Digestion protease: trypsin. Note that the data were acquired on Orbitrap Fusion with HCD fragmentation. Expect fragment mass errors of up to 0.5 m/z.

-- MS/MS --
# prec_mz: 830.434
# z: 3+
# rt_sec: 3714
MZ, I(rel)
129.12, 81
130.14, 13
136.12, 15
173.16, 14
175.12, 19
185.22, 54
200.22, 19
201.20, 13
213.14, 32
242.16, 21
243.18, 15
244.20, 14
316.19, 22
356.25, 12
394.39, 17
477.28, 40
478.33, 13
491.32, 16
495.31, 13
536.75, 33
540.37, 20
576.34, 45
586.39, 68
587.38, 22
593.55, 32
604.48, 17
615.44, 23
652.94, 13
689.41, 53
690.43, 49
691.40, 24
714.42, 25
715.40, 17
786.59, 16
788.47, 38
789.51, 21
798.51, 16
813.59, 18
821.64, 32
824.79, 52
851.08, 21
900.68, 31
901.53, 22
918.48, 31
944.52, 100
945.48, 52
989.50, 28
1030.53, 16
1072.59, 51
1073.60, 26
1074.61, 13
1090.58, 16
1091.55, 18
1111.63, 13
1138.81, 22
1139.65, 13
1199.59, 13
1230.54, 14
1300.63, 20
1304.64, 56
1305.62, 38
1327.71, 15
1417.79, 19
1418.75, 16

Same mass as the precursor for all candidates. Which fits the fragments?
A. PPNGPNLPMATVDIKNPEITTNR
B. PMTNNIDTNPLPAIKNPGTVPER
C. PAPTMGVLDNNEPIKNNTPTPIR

Candidate A: PPNGPNLPMATVDIKNPEITTNR. b and y ions that find a matching peak: 17 for A, 4 for B and 6 for C.

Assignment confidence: 99%
Assigned peaks: y1 at 175.12 | b8(2+) at 394.39 | y4 at 491.32 | b11-H2O(2+) or y9(2+) at 536.75 | b12-H2O(2+) or y5-H2O at 586.39 | y10(2+) at 593.55 | y5 at 604.48 | b13(2+) at 652.94 | y14(2+) at 786.59 | b16-H2O(2+) at 821.64 | prec-H2O(3+) at 824.79 | y16(2+) at 900.68 | b9 at 918.48 | y8 at 944.52 | y8 iso1 at 945.48 | b10 at 989.50 | y9 at 1072.59 | y9 iso1 at 1073.60 | b11 at 1090.58 | y20(2+) at 1091.55 | y11 at 1300.63 | b13 at 1304.64 | b13 iso1 at 1305.62 | b14 at 1417.79 | b14 iso1 at 1418.75